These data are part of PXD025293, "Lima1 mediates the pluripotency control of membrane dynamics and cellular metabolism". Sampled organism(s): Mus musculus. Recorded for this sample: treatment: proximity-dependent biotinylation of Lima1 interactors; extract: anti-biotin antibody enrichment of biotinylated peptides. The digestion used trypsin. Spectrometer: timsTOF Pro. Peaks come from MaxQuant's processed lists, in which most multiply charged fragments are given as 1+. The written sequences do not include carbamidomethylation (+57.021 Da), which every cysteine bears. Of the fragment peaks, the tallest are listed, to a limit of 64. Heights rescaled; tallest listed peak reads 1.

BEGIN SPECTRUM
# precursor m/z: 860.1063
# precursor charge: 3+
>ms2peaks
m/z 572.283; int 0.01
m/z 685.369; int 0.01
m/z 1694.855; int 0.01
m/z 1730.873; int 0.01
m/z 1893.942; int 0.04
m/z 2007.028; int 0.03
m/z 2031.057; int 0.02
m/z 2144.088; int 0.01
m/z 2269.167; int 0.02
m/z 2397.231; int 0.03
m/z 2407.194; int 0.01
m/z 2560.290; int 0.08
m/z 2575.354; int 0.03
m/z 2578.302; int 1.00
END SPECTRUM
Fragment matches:
m/z 1730.873: y15
m/z 1893.942: y16 +Y
m/z 2007.028: y17 +L
m/z 2144.088: y18 +H
m/z 572.283: b5
m/z 685.369: b6 +L
m/z 2031.057: b18
m/z 2269.167: b20 +HT
m/z 2397.231: b21 +Q
m/z 2578.302: parent
What it could be:
  LGYTHLYSSTQVSVRPLQHTQY (0.90)
Chemical formula: C116H176N32O35
Monoisotopic mass: 2577.2976 Da
Precursor error: -0.2 ppm
Matched intensity: 90%
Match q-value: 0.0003
Protein match: Dolichyl-diphosphooligosaccharide--protein glycosyltransferase 48 kDa subunit (Ddost, O54734)
Protein's organism: Mus musculus
Neutral mass: 2577.297 Da